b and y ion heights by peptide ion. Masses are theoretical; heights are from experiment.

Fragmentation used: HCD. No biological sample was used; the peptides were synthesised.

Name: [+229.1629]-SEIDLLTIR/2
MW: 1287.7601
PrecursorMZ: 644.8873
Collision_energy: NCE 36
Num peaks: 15
175.119 53 y1
288.203 7 y2
317.202 10 b1
389.251 5 y3
446.245 22 b2
502.335 4 y4
559.329 9 b3
615.419 83 y5
674.356 100 b4
730.446 8 y6
787.440 48 b5
843.530 12 y7
900.524 24 b6
972.572 8 y8
1001.572 12 b7

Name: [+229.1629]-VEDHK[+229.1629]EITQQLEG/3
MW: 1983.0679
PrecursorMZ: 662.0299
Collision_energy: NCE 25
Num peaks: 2
655.379 100 b7++
833.962 100 b10++

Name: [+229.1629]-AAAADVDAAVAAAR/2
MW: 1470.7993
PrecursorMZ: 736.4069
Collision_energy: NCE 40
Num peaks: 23
175.119 41 y1
246.156 6 y2
301.207 41 b1
317.193 6 y3
372.244 33 b2
388.230 8 y4
443.282 25 b3
487.299 4 y5
514.319 14 b4
558.336 6 y6
629.373 100 y7
728.414 7 b6
744.400 6 y8
843.441 45 b7
914.478 11 b8
958.495 5 y10
985.515 13 b9
1029.532 5 y11
1084.584 2 b10
1100.569 6 y12
1155.621 1 b11
1171.607 7 y13
1297.695 2 b13

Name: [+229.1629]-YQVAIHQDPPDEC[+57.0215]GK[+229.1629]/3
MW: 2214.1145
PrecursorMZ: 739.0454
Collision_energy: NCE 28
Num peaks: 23
376.276 10 y1
393.234 8 b1
433.297 19 y2
467.729 24 y6++
471.274 17 b6++
516.255 91 y7++
521.292 27 b2
535.303 13 b7++
592.817 52 b8++
593.328 47 y3
620.361 36 b3
641.343 3 b9++
691.398 100 b4
722.370 27 y4
804.482 91 b5
837.397 23 y5
934.450 46 y6
941.541 15 b6
1031.503 97 y7
1069.599 3 b7
1146.530 10 y8
1184.626 23 b8
1274.588 3 y9